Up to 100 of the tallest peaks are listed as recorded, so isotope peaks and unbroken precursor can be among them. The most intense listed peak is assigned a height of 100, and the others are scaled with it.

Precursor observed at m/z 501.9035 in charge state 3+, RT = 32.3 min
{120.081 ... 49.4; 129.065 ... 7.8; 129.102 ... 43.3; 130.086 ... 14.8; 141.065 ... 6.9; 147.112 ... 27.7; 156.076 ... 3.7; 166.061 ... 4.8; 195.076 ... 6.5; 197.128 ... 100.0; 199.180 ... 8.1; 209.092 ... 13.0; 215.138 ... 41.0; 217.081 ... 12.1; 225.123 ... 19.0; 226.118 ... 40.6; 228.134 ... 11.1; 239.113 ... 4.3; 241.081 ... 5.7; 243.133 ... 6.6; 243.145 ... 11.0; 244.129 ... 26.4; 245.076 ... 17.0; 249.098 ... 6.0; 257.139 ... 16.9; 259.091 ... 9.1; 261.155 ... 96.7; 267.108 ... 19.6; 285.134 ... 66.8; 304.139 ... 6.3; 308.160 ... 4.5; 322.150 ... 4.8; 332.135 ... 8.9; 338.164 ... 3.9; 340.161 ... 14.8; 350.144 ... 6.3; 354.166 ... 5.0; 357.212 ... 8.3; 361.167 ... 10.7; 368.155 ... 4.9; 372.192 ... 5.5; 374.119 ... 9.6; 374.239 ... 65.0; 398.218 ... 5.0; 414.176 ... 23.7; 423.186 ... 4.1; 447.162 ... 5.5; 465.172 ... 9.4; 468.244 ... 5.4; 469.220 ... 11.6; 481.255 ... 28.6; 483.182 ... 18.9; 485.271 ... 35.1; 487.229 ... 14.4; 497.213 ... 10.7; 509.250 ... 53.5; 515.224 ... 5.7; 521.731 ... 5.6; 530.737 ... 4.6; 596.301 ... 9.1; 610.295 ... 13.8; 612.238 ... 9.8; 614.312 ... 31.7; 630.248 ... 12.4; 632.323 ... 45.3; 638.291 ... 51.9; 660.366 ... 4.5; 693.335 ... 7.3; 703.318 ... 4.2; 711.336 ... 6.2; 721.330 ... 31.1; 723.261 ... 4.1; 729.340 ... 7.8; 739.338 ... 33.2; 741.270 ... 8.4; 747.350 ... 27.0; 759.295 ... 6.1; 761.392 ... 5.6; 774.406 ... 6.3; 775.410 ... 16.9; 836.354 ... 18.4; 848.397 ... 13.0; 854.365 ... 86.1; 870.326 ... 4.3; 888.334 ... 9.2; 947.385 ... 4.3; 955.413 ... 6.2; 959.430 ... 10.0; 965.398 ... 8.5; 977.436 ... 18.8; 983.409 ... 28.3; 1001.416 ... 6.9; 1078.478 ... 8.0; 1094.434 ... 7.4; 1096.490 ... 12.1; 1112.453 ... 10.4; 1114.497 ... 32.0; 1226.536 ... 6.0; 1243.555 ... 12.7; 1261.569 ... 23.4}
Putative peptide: ELFHETDEEINK
Confidence in the match: 0.99
Modifications: none
Chemical formula: C65H98N16O25
Error: -0.2 ppm
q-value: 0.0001
Matched peaks: 120.081 imm F, 129.102 y1-H2O, 130.086 y1-NH3, 147.112 y1, 215.138 a2, 217.081 internal TD, 225.123 b2-H2O, 228.134 internal IN, 239.113 internal HE-CO, 241.081 internal EE-H2O, 243.133 b2, 243.145 y2-H2O, 244.129 y2-NH3, 245.076 internal DE, 249.098 internal HE-H2O, 257.139 internal FH-CO, 259.091 internal EE, 261.155 y2, 267.108 internal HE, 285.134 internal FH, 350.144 internal HET-H2O, 357.212 y3-NH3, 368.155 internal HET, 372.192 b3-H2O, 374.119 internal DEE, 374.239 y3, 398.218 internal LFH, 414.176 internal FHE, 483.182 internal HETD, 485.271 y4-H2O, 509.250 b4-H2O, 515.224 internal FHET, 614.312 y5-H2O, 632.323 y5, 638.291 b5-H2O, 729.340 y6-H2O, 739.338 b6-H2O, 747.350 y6, 848.397 y7, 854.365 b7-H2O, 959.430 y8-H2O, 977.436 y8, 983.409 b8-H2O, 1001.416 b8, 1096.490 y9-H2O, 1112.453 b9-H2O, 1114.497 y9, 1243.555 b10, 1261.569 y10

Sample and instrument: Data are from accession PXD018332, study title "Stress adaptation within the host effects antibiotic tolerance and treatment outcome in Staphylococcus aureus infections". The sample derives from Staphylococcus aureus. Sample conditions: extract: insoluble protein fraction, trypsin digest. Proteolysis was carried out with trypsin. Instrument: Q Exactive.